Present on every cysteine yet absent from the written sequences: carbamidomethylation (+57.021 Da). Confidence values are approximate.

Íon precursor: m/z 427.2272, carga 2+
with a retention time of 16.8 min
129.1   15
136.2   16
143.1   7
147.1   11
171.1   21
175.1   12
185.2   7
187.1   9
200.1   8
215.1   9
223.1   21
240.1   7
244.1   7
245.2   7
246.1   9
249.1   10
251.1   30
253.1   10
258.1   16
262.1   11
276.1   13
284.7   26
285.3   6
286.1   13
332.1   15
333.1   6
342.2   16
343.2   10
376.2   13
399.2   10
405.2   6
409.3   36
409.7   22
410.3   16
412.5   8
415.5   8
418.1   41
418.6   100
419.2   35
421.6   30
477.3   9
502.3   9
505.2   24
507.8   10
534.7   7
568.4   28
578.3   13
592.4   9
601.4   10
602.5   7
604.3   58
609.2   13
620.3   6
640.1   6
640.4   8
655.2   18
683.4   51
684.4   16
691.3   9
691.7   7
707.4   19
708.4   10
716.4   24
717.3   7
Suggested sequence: LGNGHVEK
P(correct): 80%
Not ruled out: AVDPPGAAR (5%)
More than one peptide fits the precursor and some of the fragments.
Peak assignments (first sequence):
parent-H2O²⁺ 418.6
y6 683.4
b2 171.1
b7 707.4
b4 342.2
y6 13C 684.4
y1-H2O 129.1
y2 276.1
b6 578.3
y1 147.1
b7 13C 708.4
a2 143.1

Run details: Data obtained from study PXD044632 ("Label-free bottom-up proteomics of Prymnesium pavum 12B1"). The sample analysed here came from Prymnesium parvum. Peptides were generated by digestion with trypsin. Spectra from Orbitrap Fusion, fragmentation method CID. Fragment m/z values are accurate only to about 0.5.